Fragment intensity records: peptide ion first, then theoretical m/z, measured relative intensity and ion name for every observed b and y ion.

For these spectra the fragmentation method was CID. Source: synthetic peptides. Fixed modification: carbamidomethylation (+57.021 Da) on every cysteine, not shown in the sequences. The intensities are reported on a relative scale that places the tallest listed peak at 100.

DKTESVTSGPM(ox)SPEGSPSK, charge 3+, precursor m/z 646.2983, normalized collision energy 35
234.145 2 y2
238.129 1 y5(2+)
244.129 6 b2
331.198 54 y3
345.177 3 b3
351.177 37 y7(2+)
381.187 5 b7(2+)
394.693 20 y8(2+)
418.230 11 y4
424.703 1 b8(2+)
453.214 3 b9(2+)
468.211 1 y9(2+)
474.219 16 b4
475.251 21 y5
501.741 2 b10(2+)
516.737 84 y10(2+)
545.248 89 y11(2+)
561.251 16 b5
575.258 22 b11(2+)
588.764 67 y12(2+)
604.294 17 y6
618.774 49 b12(2+)
639.288 76 y13(2+)
660.320 85 b6
667.301 2 b13(2+)
688.822 16 y14(2+)
701.346 100 y7
731.822 8 b14(2+)
732.338 29 y15(2+)
760.333 7 b15(2+)
761.368 48 b7
788.378 66 y8
796.859 6 y16(2+)
803.849 54 b16(2+)
848.400 44 b8
852.375 2 b17(2+)
895.891 10 b18(2+)
905.421 44 b9
911.430 1 y18(2+)
935.414 6 y9
1002.474 1 b10
1032.467 21 y10
1089.488 8 y11
1149.509 6 b11
1176.520 4 y12
1236.541 13 b12
1277.568 1 y13
1463.668 1 y15

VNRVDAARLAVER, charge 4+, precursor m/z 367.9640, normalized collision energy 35
175.119 1 y1
185.614 1 b3(2+)
202.119 1 y3(2+)
214.119 1 b2
235.148 1 b4(2+)
237.637 1 y4(2+)
248.489 1 y6(3+)
272.168 1 y7(3+)
292.661 2 b5(2+)
294.179 1 y5(2+)
294.835 1 b8(3+)
295.847 1 y8(3+)
304.162 1 y2
328.180 1 b6(2+)
332.530 1 b9(3+)
334.189 1 y9(3+)
356.209 1 b10(3+)
370.220 1 b3
372.230 1 y6(2+)
389.232 1 b11(3+)
403.230 1 y3
407.748 5 y7(2+)
419.246 14 y11(3+)
432.246 1 b12(3+)
443.267 11 y8(2+)
457.260 100 y12(3+)
469.288 1 b4
474.267 1 y4
498.291 1 b9(2+)
500.780 10 y9(2+)
533.809 1 b10(2+)
550.315 1 y10(2+)
583.344 1 b11(2+)
584.315 1 b5
587.351 1 y5
628.365 1 y11(2+)
655.352 1 b6
726.389 1 b7

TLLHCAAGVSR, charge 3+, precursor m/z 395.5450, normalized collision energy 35
131.579 1 y2(2+)
175.119 2 y1
181.113 2 y3(2+)
209.624 5 y4(2+)
215.139 60 b2
233.145 1 b4(2+)
245.143 8 y5(2+)
262.151 27 y2
280.661 2 y6(2+)
313.160 2 b5(2+)
328.223 4 b3
348.679 26 b6(2+)
361.219 25 y3
384.197 72 b7(2+)
412.708 7 b8(2+)
418.241 100 y4
429.206 13 y8(2+)
462.242 11 b9(2+)
465.282 3 b4
489.278 33 y5
505.758 1 b10(2+)
560.315 4 y6
625.313 1 b5
696.350 7 b6
720.346 11 y7
767.387 6 b7
824.408 4 b8

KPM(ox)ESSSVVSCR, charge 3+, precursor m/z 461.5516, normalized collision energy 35
175.119 1 y1
187.099 2 b3(2+)
211.594 2 y3(2+)
226.155 1 b2
261.129 33 y4(2+)
295.136 1 b5(2+)
310.663 9 y5(2+)
335.150 8 y2
338.652 1 b6(2+)
354.179 5 y6(2+)
373.190 4 b3
382.168 3 b7(2+)
397.695 1 y7(2+)
422.182 100 y3
431.702 50 b8(2+)
441.211 1 y8(2+)
481.237 54 b9(2+)
502.233 1 b4
521.250 87 y4
524.753 9 b10(2+)
579.250 1 y10(2+)
589.265 1 b5
604.768 1 b11(2+)
620.318 4 y5
627.776 1 y11(2+)
676.297 4 b6
707.350 1 y6
763.329 13 b7
862.398 25 b8
881.415 1 y8
961.466 1 b9

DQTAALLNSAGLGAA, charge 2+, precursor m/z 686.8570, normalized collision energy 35
218.114 5 y3
244.093 5 b2
331.198 4 y4
345.140 7 b3
388.219 9 y5
416.178 6 b4
459.256 9 y6
487.215 26 b5
546.288 33 y7
600.299 85 b6
660.331 100 y8
713.383 67 b7
773.415 98 y9
827.426 30 b8
886.499 44 y10
914.458 12 b9
957.536 23 y11
985.495 22 b10
1028.573 9 y12
1042.516 8 b11
1129.621 2 y13
1155.600 31 b12
1212.622 7 b13
1257.680 1 y14

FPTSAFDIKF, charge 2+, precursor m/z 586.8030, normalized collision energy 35
166.086 1 y1
245.128 13 b2
294.181 19 y2
335.184 1 y5(2+)
346.176 6 b3
370.703 1 y6(2+)
407.265 68 y3
414.219 1 y7(2+)
433.208 5 b4
464.742 4 y8(2+)
504.245 32 b5
504.263 32 b9(2+)
513.269 57 y9(2+)
522.292 8 y4
651.314 5 b6
669.361 17 y5
740.398 13 y6
766.341 100 b7
827.430 19 y7
879.425 44 b8
928.477 36 y8
1007.520 14 b9
1025.530 7 y9

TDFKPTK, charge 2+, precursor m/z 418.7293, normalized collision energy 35
147.113 8 y1
217.082 41 b2
237.158 1 y4(2+)
248.160 2 y2
295.153 1 b5(2+)
310.692 98 y5(2+)
345.213 35 y3
364.150 7 b3
368.205 23 y6(2+)
473.308 15 y4
492.245 5 b4
589.298 1 b5
620.377 100 y5
690.346 15 b6
735.404 7 y6

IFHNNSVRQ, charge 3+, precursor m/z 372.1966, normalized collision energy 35
147.076 4 y1
199.613 1 b3(2+)
201.627 1 y3(2+)
245.143 4 y4(2+)
256.634 2 b4(2+)
261.160 3 b2
302.164 1 y5(2+)
303.178 28 y2
313.656 6 b5(2+)
357.172 17 b6(2+)
359.186 3 y6(2+)
398.219 8 b3
402.246 35 y3
406.706 1 b7(2+)
427.715 16 y7(2+)
484.757 17 b8(2+)
489.278 11 y4
501.249 100 y8(2+)
512.262 2 b4
603.321 1 y5
626.305 2 b5
713.337 2 b6
717.364 2 y6
812.405 1 b7

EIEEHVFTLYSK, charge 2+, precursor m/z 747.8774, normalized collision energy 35
234.145 12 y2
243.134 2 b2
369.177 1 b6(2+)
372.177 4 b3
397.208 29 y3
429.242 1 y7(2+)
497.771 21 y8(2+)
501.219 3 b4
510.292 19 y4
549.777 1 b9(2+)
562.293 19 y9(2+)
611.340 38 y5
626.814 48 y10(2+)
638.278 28 b5
674.825 3 b11(2+)
683.356 32 y11(2+)
737.346 22 b6
758.408 100 y6
857.477 84 y7
884.415 19 b7
985.463 10 b8
994.536 81 y8
1098.547 19 b9
1123.578 37 y9
1252.621 31 y10
1261.610 28 b10
1348.642 9 b11
1365.705 1 y11

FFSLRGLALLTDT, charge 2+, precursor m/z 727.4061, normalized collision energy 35
235.092 4 y2
295.144 3 b2
336.140 14 y3
382.176 2 b3
411.237 1 b7(2+)
446.756 1 b8(2+)
449.224 26 y4
480.280 1 y9(2+)
495.260 1 b4
503.298 6 b9(2+)
536.822 2 y10(2+)
559.840 21 b10(2+)
562.308 17 y5
580.338 4 y11(2+)
610.364 39 b11(2+)
633.345 12 y6
651.361 13 b5
653.872 16 y12(2+)
667.877 92 b12(2+)
708.383 3 b6
746.429 1 y7
803.451 5 y8
821.467 37 b7
892.504 52 b8
959.552 4 y9
1005.588 100 b9
1072.636 3 y10
1118.672 86 b10
1159.668 9 y11
1219.720 15 b11
1306.737 1 y12
1334.747 1 b12